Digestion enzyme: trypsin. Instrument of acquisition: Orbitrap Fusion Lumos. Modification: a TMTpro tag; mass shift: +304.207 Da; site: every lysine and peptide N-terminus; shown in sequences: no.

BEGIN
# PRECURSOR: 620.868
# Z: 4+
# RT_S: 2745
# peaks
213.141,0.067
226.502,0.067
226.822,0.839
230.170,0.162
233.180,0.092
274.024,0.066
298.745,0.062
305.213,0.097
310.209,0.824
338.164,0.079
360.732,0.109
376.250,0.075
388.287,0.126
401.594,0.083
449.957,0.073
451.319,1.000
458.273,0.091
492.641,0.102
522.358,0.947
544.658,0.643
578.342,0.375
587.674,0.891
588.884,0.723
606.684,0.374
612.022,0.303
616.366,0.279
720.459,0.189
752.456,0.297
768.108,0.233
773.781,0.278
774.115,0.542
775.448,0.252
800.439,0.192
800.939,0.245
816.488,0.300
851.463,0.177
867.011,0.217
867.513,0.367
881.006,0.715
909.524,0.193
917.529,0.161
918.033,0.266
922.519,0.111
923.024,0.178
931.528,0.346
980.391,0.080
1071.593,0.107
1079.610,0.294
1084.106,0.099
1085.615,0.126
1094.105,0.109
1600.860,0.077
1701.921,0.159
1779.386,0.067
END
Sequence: AKRPWQGAQETPAK (very high)
Modified residues: only the fixed ones
Theoretical neutral mass: 2479.4481 Da
Share of listed intensity explained: 47%
Bond coverage: 7 of 13
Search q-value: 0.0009
Precursor neutral mass: 2479.443 Da
Peaks accounted for:
| m/z | ion |
|---|---|
| 451.319 | y1+ |
| 522.358 | y2+ |
| 310.209 | y3++ |
| 720.459 | y4+ |
| 360.732 | y4++ |
| 376.250 | b1+ |
| 752.456 | b8++ |
| 816.488 | b9++ |
| 544.658 | b9+++ |
| 881.006 | b10++ |
| 587.674 | b10+++ |
| 931.528 | b11++ |
| 922.519 | b11-H2O++ |
| 923.024 | b11-NH3++ |
| 616.366 | parent-H2O++++ |
| 305.213 | tag ion |